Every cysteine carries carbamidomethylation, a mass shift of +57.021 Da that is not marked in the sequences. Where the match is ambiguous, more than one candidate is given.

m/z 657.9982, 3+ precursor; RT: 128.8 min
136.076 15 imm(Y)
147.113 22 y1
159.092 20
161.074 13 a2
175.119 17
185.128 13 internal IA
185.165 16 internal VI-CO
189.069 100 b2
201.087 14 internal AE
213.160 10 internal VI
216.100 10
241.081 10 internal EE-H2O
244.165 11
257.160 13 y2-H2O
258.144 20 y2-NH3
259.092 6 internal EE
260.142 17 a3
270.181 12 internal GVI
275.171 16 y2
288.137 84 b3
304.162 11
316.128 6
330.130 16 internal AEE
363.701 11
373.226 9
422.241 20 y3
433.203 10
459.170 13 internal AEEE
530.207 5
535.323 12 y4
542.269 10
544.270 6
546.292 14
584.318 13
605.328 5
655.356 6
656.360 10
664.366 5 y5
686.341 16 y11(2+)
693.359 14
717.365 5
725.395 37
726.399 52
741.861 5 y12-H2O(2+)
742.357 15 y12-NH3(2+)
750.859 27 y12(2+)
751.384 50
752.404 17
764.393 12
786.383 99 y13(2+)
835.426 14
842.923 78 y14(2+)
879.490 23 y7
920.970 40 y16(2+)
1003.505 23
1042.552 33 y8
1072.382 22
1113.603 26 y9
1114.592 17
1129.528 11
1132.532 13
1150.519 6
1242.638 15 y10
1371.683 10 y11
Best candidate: MGVIAEEEAYKSELFQK (very high, 99%)
PTMs: none
Formula: C88H138N20O29S
Theoretical neutral mass: 1970.9659 Da
Precursor error: +3.5 ppm
Share of listed intensity explained: 64%
Bond coverage: 15 of 16
Organism: Homo sapiens
Residues whose order the peaks leave open: K11-S12

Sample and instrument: Biological source: Homo sapiens. Experimental condition: material: peripheral blood mononuclear cell nuclear extract; treatment: none (nuclear proteome); extract: nuclear extract, FASP digest; method: label-free, SAX fractionation; fraction: SAX pH 4. The peptide ions were fragmented by HCD.